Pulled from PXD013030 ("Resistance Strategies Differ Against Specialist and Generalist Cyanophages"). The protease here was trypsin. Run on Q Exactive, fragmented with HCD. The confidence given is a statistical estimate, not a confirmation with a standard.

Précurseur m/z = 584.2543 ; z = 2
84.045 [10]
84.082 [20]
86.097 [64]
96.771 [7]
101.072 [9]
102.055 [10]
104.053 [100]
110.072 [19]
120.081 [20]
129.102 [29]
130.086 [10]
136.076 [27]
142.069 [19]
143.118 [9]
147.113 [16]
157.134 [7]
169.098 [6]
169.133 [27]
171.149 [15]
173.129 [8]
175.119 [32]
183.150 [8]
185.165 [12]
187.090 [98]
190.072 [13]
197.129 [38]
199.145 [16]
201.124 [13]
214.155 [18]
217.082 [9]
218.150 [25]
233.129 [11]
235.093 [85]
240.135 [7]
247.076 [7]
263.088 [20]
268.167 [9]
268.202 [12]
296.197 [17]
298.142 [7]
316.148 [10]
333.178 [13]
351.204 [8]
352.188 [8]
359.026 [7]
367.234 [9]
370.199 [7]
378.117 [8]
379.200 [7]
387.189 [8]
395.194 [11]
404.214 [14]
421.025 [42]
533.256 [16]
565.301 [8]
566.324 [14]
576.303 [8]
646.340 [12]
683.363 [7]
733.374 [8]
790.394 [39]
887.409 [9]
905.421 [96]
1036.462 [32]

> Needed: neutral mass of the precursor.
Take the m/z, subtract 1.00728, multiply what remains by 2, and you get 1166.494 Da.

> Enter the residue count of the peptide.
The peptide is 11 residues long.

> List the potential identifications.
MMDGSLEADAK, probability 99%

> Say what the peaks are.
y1 147.11 | y2 218.15 | y3 333.18 | y4 404.21 | y5 533.26 | y6 646.34 | y7 733.37 | y8 790.39 | y9 905.42 | y10 1036.46 | b2 263.09 | b3 378.12 | y1-H2O 129.10 | y1-NH3 130.09 | y2-NH3 201.12 | y3-NH3 316.15 | y4-NH3 387.19 | y9-H2O 887.41 | a2 235.09 | internal-MD 247.08 | immonium E-H2O 84.05 | immonium K-NH3 84.08 | immonium L/I 86.10 | immonium E 102.06 | immonium M 104.05

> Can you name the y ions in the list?
y1, y2, y3, y4, y5, y6, y7, y8, y9 and y10.